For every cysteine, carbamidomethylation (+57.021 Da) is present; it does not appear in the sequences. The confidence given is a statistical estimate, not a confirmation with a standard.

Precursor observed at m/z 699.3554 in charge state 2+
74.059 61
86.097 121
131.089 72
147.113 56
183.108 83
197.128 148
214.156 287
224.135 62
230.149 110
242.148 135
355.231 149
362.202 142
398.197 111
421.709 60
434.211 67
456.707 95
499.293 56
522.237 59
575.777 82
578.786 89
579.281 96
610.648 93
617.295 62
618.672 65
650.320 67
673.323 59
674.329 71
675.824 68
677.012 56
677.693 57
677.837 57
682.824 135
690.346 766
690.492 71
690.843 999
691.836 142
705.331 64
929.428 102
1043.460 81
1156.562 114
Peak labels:
ion	m/z
y1	147.113
y3	362.202
y6	705.331
y7++	421.709
y8	929.428
y9	1043.460
y9++	522.237
y10	1156.562
y10++	578.786
b2	242.148
b3	355.231
b10++	575.777
y2-H2O	230.149
y8-NH3++	456.707
b2-H2O	224.135
b11-H2O++	617.295
a2	214.156
precursor-H2O++	690.346
precursor-NH3++	690.843
imm. T	74.059
imm. L/I	86.097
Possible identities:
1) QLINSHVEDNTK	high, 99%
Modifications: none
Mass error: +1.1 ppm
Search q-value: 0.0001
From protein: CBS domain-containing protein (cbs, I3R769)
Protein positions: 51-62
Species: Haloferax mediterranei
Neutral mass: 1396.696 Da
Residues whose order the peaks leave open: Q1-L2, V7-D9

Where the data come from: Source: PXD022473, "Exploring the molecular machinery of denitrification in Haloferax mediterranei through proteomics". organism=Haloferax mediterranei ATCC 33500. The sample: strain: R-4 (ATCC 33500); material: membrane fraction (detergent micelles); genotype: wild type; treatment: anaerobic with 50 mM nitrate (denitrifying); time: 6 days anaerobic incubation; medium: 20% salt water with 0.5% yeast extract; extract: Triton X-100 solubilised membrane proteins; method: reversed-phase peptide LC, positive ESI QTOF, Auto MS/MS. The enzyme used for digestion was trypsin. Fragmentation technique: CID.